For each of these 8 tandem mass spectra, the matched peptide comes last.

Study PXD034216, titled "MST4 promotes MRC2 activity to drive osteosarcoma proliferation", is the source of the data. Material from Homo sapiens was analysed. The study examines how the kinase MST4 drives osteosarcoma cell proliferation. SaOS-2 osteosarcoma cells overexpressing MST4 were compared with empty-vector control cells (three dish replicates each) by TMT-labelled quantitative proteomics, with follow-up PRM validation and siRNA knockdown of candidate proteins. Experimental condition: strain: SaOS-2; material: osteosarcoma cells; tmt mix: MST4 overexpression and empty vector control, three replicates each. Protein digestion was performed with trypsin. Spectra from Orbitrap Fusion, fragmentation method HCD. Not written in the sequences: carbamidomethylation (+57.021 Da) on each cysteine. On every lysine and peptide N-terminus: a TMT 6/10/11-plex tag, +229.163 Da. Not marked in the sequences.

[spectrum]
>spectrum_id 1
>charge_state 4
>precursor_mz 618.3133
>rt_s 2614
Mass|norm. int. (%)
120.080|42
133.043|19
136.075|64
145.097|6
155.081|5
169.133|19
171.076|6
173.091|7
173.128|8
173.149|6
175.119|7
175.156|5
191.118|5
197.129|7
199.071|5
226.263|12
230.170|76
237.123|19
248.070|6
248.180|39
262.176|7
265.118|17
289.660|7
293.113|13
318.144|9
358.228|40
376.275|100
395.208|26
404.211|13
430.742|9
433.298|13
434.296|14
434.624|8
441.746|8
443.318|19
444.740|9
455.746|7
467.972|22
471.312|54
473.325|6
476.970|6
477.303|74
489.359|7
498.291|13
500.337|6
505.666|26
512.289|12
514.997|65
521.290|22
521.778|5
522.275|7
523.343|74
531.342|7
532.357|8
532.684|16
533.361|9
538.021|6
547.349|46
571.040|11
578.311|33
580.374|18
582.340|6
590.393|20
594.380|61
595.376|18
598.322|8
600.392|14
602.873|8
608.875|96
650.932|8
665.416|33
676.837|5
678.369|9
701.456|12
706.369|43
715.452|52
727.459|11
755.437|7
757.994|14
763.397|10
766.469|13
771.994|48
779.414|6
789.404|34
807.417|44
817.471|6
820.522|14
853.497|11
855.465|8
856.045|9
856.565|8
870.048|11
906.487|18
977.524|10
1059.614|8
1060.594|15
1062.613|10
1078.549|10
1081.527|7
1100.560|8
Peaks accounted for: 376.275: y1 +K, 523.343: y2 +F, 262.176: y2(2+), 594.380: y3 +A, 665.416: y4 +A, 766.469: y5 +T, 853.497: y6 +S, 1100.560: y8 +SC, 358.228: b1 +Q, 521.290: b2 +Y, 578.311: b3 +G, 706.369: b4 +Q, 807.417: b5 +T, 906.487: b6 +V, 977.524: b7 +A, 789.404: b5-H2O, 120.080: imm F, 133.043: imm C(cam), 136.075: imm Y, 230.170: intact tag
Putative IDs:
1. QYGQTVATYESCSTAAFK - 99%
Calculated mass: 2469.2252 Da
Precursor mass error: -0.4 ppm
Explained intensity: 38%
Source protein: Carnitine O-palmitoyltransferase 2, mitochondrial (CPT2, P23786)
Neutral mass: 2469.224 Da
Order not fixed by the main ion series: T8-E10, S11-C12

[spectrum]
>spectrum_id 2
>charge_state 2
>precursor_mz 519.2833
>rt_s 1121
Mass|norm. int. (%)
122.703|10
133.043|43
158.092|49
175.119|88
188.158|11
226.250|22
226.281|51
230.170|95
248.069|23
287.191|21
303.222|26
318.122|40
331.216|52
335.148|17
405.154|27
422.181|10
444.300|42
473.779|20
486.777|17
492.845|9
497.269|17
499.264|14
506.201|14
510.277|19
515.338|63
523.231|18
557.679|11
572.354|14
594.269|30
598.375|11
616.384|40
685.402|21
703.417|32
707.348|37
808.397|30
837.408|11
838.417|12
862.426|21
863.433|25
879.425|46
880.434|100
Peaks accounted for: 175.119: y1 +R, 335.148: y2 +C, 422.181: y3 +S, 523.231: y4 +T, 594.269: y5 +A, 707.348: y6 +L, 331.216: b1 +T, 444.300: b2 +L, 515.338: b3 +A, 616.384: b4 +T, 703.417: b5 +S, 158.092: y1-NH3, 318.122: y2-NH3, 405.154: y3-NH3, 506.201: y4-NH3, 598.375: b4-H2O, 685.402: b5-H2O, 303.222: a1, 510.277: precursor-H2O(2+), 248.069: SC internal, 133.043: imm C(cam), 230.170: intact tag
Putative IDs:
1. TLATSCR - 99%
Calculated mass: 1036.5538 Da
Precursor mass error: -1.7 ppm
Explained intensity: 63%
Source protein: Phosphatidylinositol 3,4,5-trisphosphate 5-phosphatase 2 (INPPL1, O15357)
Neutral mass: 1036.552 Da
Order not fixed by the main ion series: none

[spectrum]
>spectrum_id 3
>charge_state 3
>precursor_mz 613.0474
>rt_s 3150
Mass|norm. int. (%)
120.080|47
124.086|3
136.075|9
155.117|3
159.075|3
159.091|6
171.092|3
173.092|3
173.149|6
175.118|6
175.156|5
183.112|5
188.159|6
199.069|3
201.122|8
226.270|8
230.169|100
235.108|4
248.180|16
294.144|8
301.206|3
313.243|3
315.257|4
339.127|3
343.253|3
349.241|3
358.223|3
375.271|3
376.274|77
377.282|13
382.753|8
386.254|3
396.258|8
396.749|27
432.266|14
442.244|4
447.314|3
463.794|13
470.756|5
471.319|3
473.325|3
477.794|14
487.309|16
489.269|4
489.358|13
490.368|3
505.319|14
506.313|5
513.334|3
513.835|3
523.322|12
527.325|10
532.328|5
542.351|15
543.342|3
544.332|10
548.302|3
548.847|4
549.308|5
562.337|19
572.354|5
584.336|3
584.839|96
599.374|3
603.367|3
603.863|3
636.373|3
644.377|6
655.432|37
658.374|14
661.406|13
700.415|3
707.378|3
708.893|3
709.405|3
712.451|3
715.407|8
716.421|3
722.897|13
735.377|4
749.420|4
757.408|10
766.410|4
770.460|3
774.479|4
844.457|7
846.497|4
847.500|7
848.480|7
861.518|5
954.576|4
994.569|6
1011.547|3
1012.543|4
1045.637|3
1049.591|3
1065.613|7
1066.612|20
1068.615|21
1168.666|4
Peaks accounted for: 376.274: y1 +K, 505.319: y2 +E, 562.337: y3 +G, 661.406: y4 +V, 774.479: y5 +L, 861.518: y6 +S, 1045.637: y8 +AL, 523.322: y8(2+), 358.223: b1 +Q, 471.319: b2 +I, 542.351: b3 +A, 655.432: b4 +L, 396.749: b5(2+) +H, 432.266: b6(2+) +A, 532.328: b8(2+) +LS, 487.309: y2-H2O, 544.332: y3-H2O, 644.377: y4-NH3, 846.497: b6-NH3, 230.169: intact tag
Putative IDs:
1. QIALHALSLVGEK - 99%
Calculated mass: 1836.1239 Da
Precursor mass error: -1.9 ppm
Explained intensity: 40%
Source protein: Protein mono-ADP-ribosyltransferase PARP4 (PARP4, Q9UKK3)
Neutral mass: 1836.120 Da
Order not fixed by the main ion series: none

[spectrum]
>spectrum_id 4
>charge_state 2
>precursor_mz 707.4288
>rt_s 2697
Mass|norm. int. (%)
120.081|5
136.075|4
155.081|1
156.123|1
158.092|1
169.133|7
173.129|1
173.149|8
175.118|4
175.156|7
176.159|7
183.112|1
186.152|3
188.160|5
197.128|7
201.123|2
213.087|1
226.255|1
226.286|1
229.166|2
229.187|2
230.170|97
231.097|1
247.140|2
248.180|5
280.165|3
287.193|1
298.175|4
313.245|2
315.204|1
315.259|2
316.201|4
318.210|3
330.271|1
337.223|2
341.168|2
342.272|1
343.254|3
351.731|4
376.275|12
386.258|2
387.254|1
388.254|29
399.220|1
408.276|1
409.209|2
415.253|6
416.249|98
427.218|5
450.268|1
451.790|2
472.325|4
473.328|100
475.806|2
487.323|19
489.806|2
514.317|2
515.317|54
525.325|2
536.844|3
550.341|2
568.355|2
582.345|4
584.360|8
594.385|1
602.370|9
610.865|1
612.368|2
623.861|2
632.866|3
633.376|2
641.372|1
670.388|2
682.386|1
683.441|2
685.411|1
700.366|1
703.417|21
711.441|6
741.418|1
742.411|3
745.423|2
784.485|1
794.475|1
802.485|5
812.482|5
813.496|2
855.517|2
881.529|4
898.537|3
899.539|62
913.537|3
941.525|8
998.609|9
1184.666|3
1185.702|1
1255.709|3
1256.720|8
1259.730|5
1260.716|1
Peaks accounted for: 376.275: y1 +K, 473.328: y2 +P, 602.370: y3 +E, 703.417: y4 +T, 802.485: y5 +V, 899.539: y6 +P, 450.268: y6(2+), 998.609: y7 +V, 416.249: b1 +W, 515.317: b2 +V, 612.368: b3 +P, 711.441: b4 +V, 812.482: b5 +T, 941.525: b6 +E, 584.360: y3-H2O, 685.411: y4-H2O, 881.529: y6-H2O, 794.475: b5-H2O, 388.254: a1, 487.323: a2, 683.441: a4, 784.485: a5, 913.537: a6, 169.133: VP-CO internal, 173.129: VT-CO internal, 183.112: VT-H2O internal, 197.128: VP internal, 201.123: VT internal, 213.087: TE-H2O internal, 231.097: TE internal, 280.165: PVT-H2O internal, 298.175: PVT internal, 427.218: PVTE internal, 230.170: intact tag
Putative IDs:
1. WVPVTEPK - 99%
Calculated mass: 1412.8433 Da
Precursor mass error: -0.2 ppm
Explained intensity: 77%
Source protein: B-cell CLL/lymphoma 7 protein family member A (BCL7A, Q4VC05)
Neutral mass: 1412.843 Da
Order not fixed by the main ion series: none

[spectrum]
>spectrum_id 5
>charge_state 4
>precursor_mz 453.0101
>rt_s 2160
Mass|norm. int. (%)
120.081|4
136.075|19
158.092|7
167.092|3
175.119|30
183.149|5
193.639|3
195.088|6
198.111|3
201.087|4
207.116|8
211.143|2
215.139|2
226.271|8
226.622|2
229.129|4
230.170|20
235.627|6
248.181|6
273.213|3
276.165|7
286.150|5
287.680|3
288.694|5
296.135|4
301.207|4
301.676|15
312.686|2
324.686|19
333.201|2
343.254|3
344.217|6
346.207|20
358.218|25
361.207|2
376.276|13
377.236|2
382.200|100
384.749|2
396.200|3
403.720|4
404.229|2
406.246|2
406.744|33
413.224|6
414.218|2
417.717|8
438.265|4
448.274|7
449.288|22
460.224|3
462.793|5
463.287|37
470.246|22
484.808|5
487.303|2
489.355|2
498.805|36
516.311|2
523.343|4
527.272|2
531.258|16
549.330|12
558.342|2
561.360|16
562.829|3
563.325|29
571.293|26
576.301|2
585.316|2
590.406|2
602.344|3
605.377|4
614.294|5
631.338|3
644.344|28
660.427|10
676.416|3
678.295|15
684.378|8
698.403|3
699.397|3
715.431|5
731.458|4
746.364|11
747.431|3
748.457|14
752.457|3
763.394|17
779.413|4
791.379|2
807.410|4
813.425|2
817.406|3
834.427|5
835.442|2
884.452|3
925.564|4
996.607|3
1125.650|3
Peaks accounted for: 175.119: y1 +R, 276.165: y2 +T, 413.224: y3 +H, 207.116: y3(2+), 470.246: y4 +G, 235.627: y4(2+), 571.293: y5 +T, 286.150: y5(2+), 684.378: y6 +L, 813.425: y7 +E, 884.452: y8 +A, 193.639: b1(2+) +R, 602.344: b3 +SE, 301.676: b3(2+), 715.431: b4 +L, 358.218: b4(2+), 406.744: b5(2+) +P, 925.564: b6 +I, 463.287: b6(2+), 996.607: b7 +A, 498.805: b7(2+), 1125.650: b8 +E, 563.325: b8(2+), 158.092: y1-NH3, 396.200: y3-NH3, 198.111: y3-H2O(2+), 226.622: y4-H2O(2+), 585.316: b3-NH3, 698.403: b4-NH3, 296.135: TGH internal, 230.170: intact tag
Putative IDs:
1. RSELPIAELTGHTR - 99%
Calculated mass: 1808.0107 Da
Precursor mass error: +0.3 ppm
Explained intensity: 41%
Source protein: WD repeat-containing protein 26 (WDR26, Q9H7D7)
Neutral mass: 1808.011 Da
Order not fixed by the main ion series: S2-E3

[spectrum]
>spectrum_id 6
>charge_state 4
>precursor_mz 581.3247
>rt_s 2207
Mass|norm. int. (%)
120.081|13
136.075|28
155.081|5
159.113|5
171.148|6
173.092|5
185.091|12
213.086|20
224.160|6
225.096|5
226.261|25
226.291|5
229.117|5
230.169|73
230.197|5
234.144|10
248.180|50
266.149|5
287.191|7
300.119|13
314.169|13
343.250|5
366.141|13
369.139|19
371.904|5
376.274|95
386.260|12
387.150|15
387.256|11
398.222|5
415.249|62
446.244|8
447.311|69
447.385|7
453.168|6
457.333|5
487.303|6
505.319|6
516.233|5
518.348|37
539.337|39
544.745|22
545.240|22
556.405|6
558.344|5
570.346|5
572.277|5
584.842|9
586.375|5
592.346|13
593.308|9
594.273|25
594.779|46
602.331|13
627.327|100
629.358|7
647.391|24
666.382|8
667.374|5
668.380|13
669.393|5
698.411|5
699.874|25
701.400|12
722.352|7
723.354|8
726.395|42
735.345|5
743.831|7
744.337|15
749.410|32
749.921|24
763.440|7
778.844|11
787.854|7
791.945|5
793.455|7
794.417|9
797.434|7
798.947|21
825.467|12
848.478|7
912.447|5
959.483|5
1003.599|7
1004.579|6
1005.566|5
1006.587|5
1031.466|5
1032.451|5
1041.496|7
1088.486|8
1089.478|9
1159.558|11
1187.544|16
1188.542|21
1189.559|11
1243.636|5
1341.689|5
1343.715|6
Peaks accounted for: 376.274: y1 +K, 539.337: y2 +Y, 668.380: y3 +E, 912.447: y5 +DE, 1041.496: y6 +E, 699.874: y7(2+) +K, 749.410: y8(2+) +V, 798.947: y9(2+) +V, 848.478: y10(2+) +V, 287.191: b1 +G, 415.249: b2 +Q, 627.327: b4 +PD, 726.395: b5 +V, 825.467: b6 +V, 398.222: b2-NH3, 387.256: a2, 314.169: DVV internal, 586.375: VKE internal, 602.331: KED internal, 701.400: VKED internal, 136.075: imm Y, 230.169: intact tag
Putative IDs:
1. GQPDVVVKEDEEYK - 99%
Calculated mass: 2321.2723 Da
Precursor mass error: -1.1 ppm
Explained intensity: 42%
Source protein: Acetyl-CoA acetyltransferase, mitochondrial (ACAT1, P24752)
Neutral mass: 2321.270 Da
Order not fixed by the main ion series: P3-D4, D10-E11

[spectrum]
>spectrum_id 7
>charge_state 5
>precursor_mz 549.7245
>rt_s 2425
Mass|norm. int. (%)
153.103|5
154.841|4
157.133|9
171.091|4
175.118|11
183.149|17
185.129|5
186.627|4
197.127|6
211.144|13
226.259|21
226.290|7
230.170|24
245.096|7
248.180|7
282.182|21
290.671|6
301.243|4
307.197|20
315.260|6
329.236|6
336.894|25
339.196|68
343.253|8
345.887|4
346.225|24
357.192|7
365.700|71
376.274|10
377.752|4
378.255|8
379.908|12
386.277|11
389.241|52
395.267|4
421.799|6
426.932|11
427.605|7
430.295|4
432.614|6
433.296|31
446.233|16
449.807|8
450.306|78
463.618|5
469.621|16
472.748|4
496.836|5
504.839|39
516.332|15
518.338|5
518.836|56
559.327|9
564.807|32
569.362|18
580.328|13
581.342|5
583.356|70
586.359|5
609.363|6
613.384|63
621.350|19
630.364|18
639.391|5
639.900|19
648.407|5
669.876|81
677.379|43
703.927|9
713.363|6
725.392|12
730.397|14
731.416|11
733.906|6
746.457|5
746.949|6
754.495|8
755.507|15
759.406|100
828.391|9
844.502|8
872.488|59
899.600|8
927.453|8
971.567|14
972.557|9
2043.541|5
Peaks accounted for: 175.118: y1 +R, 446.233: y4 +PSS, 730.397: y6 +QR, 365.700: y6(2+), 472.748: y8(2+) +VD, 564.807: y10(2+) +AI, 621.350: y11(2+) +L, 669.876: y12(2+) +P, 733.906: y13(2+) +Q, 386.277: b3(2+) +KLA, 421.799: b4(2+) +A, 899.600: b5 +G, 450.306: b5(2+), 518.836: b6(2+) +H, 346.225: b6(3+), 583.356: b7(2+) +E, 389.241: b7(3+), 639.900: b8(2+) +L, 426.932: b8(3+), 703.927: b9(2+) +Q, 469.621: b9(3+), 713.363: y6-NH3, 828.391: y7-NH3, 927.453: y8-NH3, 725.392: y13-NH3(2+), 157.133: LA-CO internal, 183.149: PL-CO internal, 185.129: LA internal, 211.144: PL internal, 282.182: PLA internal, 395.267: PLAI internal, 230.170: intact tag
Putative IDs:
1. KLAAGHELQPLAIVDQRPSSR - 99%
Calculated mass: 2743.5863 Da
Precursor mass error: -0.1 ppm
Explained intensity: 48%
Source protein: Gap junction alpha-1 protein (GJA1, P17302)
Neutral mass: 2743.586 Da
Order not fixed by the main ion series: K1-A3, A12-I13, V14-D15, Q16-R17, P18-S20

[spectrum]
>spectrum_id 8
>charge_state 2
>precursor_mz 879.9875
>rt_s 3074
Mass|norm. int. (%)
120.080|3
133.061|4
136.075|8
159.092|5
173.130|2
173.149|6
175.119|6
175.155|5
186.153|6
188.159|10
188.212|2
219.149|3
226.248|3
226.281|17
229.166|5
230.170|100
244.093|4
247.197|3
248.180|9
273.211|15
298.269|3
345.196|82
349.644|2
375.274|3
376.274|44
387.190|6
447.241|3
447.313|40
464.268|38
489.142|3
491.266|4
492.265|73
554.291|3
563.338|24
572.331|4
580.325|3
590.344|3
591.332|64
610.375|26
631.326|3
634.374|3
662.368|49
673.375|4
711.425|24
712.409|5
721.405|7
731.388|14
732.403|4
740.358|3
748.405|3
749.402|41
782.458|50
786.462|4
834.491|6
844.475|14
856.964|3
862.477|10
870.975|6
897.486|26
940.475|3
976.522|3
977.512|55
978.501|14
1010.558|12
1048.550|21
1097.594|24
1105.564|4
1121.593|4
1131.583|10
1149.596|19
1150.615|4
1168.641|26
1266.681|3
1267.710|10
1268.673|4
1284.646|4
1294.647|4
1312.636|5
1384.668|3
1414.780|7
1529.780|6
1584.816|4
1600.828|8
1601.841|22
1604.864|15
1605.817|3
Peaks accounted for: 376.274: y1 +K, 447.313: y2 +A, 610.375: y3 +Y, 711.425: y4 +T, 782.458: y5 +A, 897.486: y6 +D, 1097.594: y8 +SI, 1168.641: y9 +A, 1267.710: y10 +V, 1414.780: y11 +F, 345.196: b1 +D, 492.265: b2 +F, 591.332: b3 +V, 662.368: b4 +A, 749.402: b5 +S, 862.477: b6 +I, 977.512: b7 +D, 1048.550: b8 +A, 1149.596: b9 +T, 731.388: b5-H2O, 844.475: b6-H2O, 1131.583: b9-H2O, 1294.647: b10-H2O, 464.268: a2, 563.338: a3, 634.374: a4, 721.405: a5, 834.491: a6, 870.975: precursor-H2O(2+), 120.080: imm F, 136.075: imm Y, 230.170: intact tag
Putative IDs:
1. DFVASIDATYAK - 99%
Calculated mass: 1757.9605 Da
Precursor mass error: -0.1 ppm
Explained intensity: 76%
Source protein: DNA replication licensing factor MCM3 (MCM3, P25205)
Neutral mass: 1757.960 Da
Order not fixed by the main ion series: none